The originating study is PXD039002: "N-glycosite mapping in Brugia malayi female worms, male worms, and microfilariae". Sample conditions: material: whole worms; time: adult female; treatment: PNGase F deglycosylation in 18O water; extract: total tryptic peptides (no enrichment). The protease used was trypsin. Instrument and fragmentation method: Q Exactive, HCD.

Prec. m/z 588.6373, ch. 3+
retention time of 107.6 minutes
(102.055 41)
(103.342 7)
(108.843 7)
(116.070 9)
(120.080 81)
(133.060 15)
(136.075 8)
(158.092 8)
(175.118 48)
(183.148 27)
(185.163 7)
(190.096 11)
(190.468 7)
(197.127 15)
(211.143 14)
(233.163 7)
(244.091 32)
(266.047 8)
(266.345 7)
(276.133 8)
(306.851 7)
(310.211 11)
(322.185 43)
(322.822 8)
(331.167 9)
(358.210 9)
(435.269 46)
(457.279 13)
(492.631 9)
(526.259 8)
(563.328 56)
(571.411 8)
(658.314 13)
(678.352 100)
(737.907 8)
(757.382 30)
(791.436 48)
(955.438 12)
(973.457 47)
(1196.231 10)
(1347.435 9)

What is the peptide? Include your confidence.
VPLFQGDSEIDQIFR
Match probability: 0.99
Other possibilities: n/a

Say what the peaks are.
102.055 is Imm-E, 120.080 is Imm-F, 158.092 is y1-NH3, 175.118 is y1, 183.148 is int(PL-CO), 197.127 is b2, 211.143 is int(PL), 244.091 is int(DQ), 276.133 is int(FQ), 310.211 is b3, 322.185 is y2, 331.167 is y5-NH3++, 358.210 is int(PLF), 435.269 is y3, 457.279 is b4, 563.328 is y4, 658.314 is int(PLFQGD), 678.352 is y5, 757.382 is b7, 791.436 is y6, 955.438 is b9-H2O, 973.457 is b9

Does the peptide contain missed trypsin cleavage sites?
None.

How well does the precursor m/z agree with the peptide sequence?
+0.6 ppm, based on a calculated m/z of 588.6369.